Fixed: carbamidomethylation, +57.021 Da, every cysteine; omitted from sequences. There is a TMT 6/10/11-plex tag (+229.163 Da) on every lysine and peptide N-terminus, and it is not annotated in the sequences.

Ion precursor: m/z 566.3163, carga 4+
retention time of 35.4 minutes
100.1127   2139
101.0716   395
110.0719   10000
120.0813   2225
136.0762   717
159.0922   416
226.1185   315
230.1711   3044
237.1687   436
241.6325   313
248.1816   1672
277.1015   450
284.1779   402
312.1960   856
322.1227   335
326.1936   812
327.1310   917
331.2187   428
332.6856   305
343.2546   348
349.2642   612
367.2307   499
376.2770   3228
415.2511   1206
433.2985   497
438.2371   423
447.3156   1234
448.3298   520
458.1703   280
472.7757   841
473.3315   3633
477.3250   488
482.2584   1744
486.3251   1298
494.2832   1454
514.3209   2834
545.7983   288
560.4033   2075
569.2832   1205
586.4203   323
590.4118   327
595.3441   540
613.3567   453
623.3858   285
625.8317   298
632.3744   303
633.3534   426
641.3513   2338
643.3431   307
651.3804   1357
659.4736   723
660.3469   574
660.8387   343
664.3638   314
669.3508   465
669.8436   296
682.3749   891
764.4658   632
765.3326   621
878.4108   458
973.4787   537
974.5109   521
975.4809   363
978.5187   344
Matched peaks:
y(1) 376.2770
y(2) 447.3156
y(3) 560.4033
y(4) 659.4736
b(2) 415.2511
b(3) 514.3209
b(4) 651.3804
b(4)++ 326.1936
b(5) 764.4658
b(8)++ 545.7983
a(3) 486.3251
a(4) 623.3858
PND internal 327.1310
PNDM internal 458.1703
immonium H 110.0719
whole tag 230.1711
Proposed sequence: ANVHIPNDMMNHVLAK
Match probability: 0.99
Monoisotopic mass: 2261.2179 Da
Matched intensity: 47%
Bonds covered: 9 of 15
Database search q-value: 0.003
From protein: Nebulin (NEB, P20929)
Organism: Homo sapiens
Precursor neutral mass: 2261.236 Da
Residues the ladder does not order: A1-N2, P6-D8, M9-H12

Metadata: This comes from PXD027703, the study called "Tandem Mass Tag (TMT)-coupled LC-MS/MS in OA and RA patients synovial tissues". The specimen is from Homo sapiens. Sample details: run type: fraction series; material: synovial tissue; mixed groups: rheumatoid arthritis pools and osteoarthritis pools; extract: high pH reversed-phase peptide fraction. Proteins were cut into peptides with trypsin. How were the spectra acquired? On Q Exactive, using HCD.